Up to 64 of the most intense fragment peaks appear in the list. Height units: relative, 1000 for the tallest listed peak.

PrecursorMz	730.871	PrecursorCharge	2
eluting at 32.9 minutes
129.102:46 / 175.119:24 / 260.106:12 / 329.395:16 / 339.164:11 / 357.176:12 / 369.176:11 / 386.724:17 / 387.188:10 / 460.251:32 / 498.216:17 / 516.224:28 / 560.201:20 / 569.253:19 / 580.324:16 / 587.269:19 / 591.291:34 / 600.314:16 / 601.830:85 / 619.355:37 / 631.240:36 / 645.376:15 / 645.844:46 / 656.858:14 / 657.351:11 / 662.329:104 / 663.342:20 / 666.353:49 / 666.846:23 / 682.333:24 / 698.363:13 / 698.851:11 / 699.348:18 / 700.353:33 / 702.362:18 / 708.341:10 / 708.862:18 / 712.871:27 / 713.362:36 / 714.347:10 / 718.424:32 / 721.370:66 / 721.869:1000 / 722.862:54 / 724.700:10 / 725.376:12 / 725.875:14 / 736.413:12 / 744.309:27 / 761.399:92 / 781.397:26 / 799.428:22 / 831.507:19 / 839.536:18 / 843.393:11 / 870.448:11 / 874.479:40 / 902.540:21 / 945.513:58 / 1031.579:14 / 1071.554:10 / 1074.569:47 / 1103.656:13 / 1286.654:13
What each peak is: 175.12 = y1 +R, 460.25 = y4 +GID, 591.29 = y5 +M, 662.33 = y6 +A, 761.40 = y7 +V, 874.48 = y8 +L, 945.51 = y9 +A, 1074.57 = y10 +E, 601.83 = y11^2+ +K, 666.35 = y12^2+ +E, 387.19 = b3 +EEK, 516.22 = b4 +E, 587.27 = b5 +A, 700.35 = b6 +L, 799.43 = b7 +V, 870.45 = b8 +A, 1286.65 = b12, 657.35 = y12-H2O^2+, 369.18 = b3-H2O, 498.22 = b4-H2O, 569.25 = b5-H2O, 682.33 = b6-H2O, 781.40 = b7-H2O, 721.87 = precursor-H2O^2+, 260.11 = int AMG
Ranked matches:
- EEKEALVAMGIDR, 99%
Modified residues: none; Elemental formula: C61H105N17O22S; Share of listed intensity explained: 68%; Bonds covered: 10 of 12; Observed mass: 1459.727 Da; Order not fixed by the main ion series: G10-D12

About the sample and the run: Sample details: run type: standard. Fragmentation mode: HCD. The sample consists of synthetic peptides.